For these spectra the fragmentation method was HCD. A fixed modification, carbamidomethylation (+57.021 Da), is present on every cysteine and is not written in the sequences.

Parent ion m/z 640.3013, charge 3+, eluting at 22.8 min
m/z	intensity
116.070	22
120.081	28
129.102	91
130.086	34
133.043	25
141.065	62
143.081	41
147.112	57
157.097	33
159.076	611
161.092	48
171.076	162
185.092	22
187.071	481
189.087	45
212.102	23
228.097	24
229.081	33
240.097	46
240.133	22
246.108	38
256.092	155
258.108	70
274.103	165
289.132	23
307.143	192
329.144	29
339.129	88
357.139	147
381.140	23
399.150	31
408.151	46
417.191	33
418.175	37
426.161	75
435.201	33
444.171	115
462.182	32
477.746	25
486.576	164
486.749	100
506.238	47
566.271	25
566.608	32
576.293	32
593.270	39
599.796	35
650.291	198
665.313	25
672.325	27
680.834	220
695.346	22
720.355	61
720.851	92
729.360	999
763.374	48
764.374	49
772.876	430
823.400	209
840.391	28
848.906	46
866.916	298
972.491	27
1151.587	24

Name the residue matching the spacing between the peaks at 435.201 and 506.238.
Gap: 71.037 | Match: alanine (A) | Residue mass: 71.037

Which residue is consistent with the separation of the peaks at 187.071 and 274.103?
Difference 87.032, in line with serine (S) (residue mass 87.032).

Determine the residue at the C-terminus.
Lysine [K].

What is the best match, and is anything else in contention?
DASTSPPNRETIGSAQCK
Match confidence: 99%
Next best: nothing close

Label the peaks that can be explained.
729.360 = y13 2+; 159.076 = a2; 187.071 = b2; 772.876 = y14 2+; 866.916 = y16 2+; 680.834 = y12 2+; 823.400 = y15 2+; 650.291 = y6; 307.143 = y2; 274.103 = b3; 171.076 = internal ST-H2O; 256.092 = b3-H2O; 357.139 = b4-H2O; 444.171 = b5-H2O; 720.851 = y13-NH3 2+; 129.102 = y1-H2O; 720.355 = y13-H2O 2+; 147.112 = y1; 763.374 = y7; 161.092 = internal ST-CO; 506.238 = y4; 189.087 = internal ST; 593.270 = y5; 246.108 = a3; 418.175 = y3-NH3; 130.086 = y1-NH3; 157.097 = internal SP-CO; 435.201 = y3; 417.191 = y3-H2O; 462.182 = b5; 672.325 = y12-NH3 2+; 133.043 = imm. C(cam); 289.132 = y2-H2O; 212.102 = internal PN; 695.346 = internal PPNRET; 185.092 = internal SP

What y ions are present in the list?
y1, y2, y3, y4, y5, y6, y7, y12, y13, y14, y15 and y16.

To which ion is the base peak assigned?
The signal at m/z 729.360 is annotated y13 2+: the last 13 residues (PPNRETIGSAQCK), charge 2+.